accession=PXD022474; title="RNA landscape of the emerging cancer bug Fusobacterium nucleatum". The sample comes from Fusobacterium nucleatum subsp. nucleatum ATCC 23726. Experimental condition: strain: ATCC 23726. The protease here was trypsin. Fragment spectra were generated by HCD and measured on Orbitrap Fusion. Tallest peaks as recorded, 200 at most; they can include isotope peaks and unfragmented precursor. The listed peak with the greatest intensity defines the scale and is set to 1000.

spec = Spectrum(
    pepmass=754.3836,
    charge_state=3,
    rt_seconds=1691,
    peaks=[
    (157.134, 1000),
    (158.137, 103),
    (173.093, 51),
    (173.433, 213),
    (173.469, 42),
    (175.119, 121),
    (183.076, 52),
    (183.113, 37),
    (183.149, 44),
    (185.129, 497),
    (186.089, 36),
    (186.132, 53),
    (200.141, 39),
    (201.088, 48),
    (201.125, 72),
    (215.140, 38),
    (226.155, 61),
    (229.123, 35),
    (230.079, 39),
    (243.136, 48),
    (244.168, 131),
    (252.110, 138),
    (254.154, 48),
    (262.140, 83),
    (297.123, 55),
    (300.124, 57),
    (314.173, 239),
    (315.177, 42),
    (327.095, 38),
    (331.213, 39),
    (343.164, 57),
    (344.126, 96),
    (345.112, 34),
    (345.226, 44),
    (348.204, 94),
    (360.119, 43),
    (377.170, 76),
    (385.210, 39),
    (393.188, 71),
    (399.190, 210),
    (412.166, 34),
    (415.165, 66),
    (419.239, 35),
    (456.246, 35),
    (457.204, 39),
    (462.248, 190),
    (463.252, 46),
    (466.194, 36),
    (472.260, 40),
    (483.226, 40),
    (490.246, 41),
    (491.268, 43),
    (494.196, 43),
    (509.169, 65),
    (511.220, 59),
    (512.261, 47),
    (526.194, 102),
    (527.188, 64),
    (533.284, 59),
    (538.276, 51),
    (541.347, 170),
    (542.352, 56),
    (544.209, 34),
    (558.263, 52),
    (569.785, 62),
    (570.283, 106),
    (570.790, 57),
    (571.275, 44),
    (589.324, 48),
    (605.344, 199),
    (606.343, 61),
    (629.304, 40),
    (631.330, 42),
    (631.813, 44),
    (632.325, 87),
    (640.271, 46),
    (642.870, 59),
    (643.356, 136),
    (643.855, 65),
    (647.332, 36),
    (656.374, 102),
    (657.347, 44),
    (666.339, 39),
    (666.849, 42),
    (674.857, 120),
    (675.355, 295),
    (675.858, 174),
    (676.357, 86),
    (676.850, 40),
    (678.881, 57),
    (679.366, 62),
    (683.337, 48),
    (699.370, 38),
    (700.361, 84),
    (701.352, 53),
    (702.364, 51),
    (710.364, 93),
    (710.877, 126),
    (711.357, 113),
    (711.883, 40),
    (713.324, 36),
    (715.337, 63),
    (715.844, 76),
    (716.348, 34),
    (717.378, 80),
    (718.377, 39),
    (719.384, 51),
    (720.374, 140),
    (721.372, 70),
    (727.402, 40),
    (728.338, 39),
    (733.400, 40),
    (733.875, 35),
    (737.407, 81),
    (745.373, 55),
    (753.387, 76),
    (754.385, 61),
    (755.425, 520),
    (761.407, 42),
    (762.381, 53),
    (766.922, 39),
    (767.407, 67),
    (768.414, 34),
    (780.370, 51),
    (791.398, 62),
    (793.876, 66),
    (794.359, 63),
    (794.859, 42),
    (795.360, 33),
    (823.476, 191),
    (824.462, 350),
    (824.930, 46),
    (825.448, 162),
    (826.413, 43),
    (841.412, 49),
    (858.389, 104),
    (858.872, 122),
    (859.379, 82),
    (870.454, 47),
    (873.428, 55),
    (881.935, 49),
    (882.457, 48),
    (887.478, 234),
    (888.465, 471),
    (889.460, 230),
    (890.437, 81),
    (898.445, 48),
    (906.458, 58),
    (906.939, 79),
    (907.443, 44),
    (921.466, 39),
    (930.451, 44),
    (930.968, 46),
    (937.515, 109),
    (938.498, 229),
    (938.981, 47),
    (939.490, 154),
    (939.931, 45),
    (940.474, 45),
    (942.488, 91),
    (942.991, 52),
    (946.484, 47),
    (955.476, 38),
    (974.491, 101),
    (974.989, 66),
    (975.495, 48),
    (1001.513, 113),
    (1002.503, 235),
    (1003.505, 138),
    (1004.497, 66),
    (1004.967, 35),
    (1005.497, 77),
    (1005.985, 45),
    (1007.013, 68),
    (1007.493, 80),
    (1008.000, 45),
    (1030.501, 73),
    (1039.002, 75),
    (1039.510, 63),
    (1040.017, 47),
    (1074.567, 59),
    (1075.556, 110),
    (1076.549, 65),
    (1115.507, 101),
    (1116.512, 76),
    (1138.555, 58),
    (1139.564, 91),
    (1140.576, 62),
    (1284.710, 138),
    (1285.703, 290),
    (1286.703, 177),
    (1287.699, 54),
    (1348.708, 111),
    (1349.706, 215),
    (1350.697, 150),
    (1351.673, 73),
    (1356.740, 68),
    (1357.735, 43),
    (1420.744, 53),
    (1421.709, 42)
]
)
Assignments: y1 = 175.119; y3 = 345.226; y5 = 605.344; y6 = 720.374; y7 = 791.398; y8 = 888.465; y9 = 1002.503; y10 = 1139.564; y10^2 = 570.283; y12 = 1349.706; y12^2 = 675.355; y13 = 1420.744; y13^2 = 710.877; y14^2 = 767.407; y15^2 = 824.930; y17^2 = 938.981; y18^2 = 974.491; y19^2 = 1039.002; b2 = 185.129; b3 = 314.173; b4 = 385.210; b8 = 841.412; y5-64 = 541.347; y6-64 = 656.374; y8-64 = 824.462; y12-64 = 1285.703; y12-64^2 = 643.356; y12-17^2 = 666.849; y13-64 = 1356.740; y13-17^2 = 702.364; y16-17^2 = 873.428; y17-17^2 = 930.451; y18-64^2 = 942.488; y19-64^2 = 1007.013; y19-17^2 = 1030.501; b15-18^2 = 762.381; a2 = 157.134; prec^3 = 754.385; int NDL = 343.164; int PLH = 348.204; int APLH = 419.239; int NNDL = 457.204; int PLHN = 462.248; a2 iso1 = 158.137; b2 iso1 = 186.132; b3 iso1 = 315.177; int PLHN iso1 = 463.252; y5-64 iso1 = 542.352; y10^2 iso1 = 570.790; y5 iso1 = 606.343; y12-64^2 iso1 = 643.855; y12^2 iso1 = 675.858; y12^2 iso2 = 676.357; y6 iso1 = 721.372; y8 iso1 = 889.460; y18-64^2 iso1 = 942.991; y18^2 iso1 = 974.989; y18^2 iso2 = 975.495; y9 iso1 = 1003.505; y19^2 iso1 = 1039.510; y19^2 iso2 = 1040.017; y10 iso1 = 1140.576; y12-64 iso1 = 1286.703; y12-64 iso2 = 1287.699; y13-64 iso1 = 1357.735
Putative IDs:
1. AIEANNDLAPLHNPAN[Deamidated]LM[Oxidation]GIR | 0.95
Modifications: deamidation on N16 and oxidation on M18
Calculated monoisotopic mass: 2260.1270 Da
Mass error: +0.9 ppm
Explained intensity: 46%
Cleavages seen: 15 of 20
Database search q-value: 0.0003
Protein's organism: Fusobacterium nucleatum
Order not fixed by the main ion series: A1-I2, P10-L11, L17-M18, G19-I20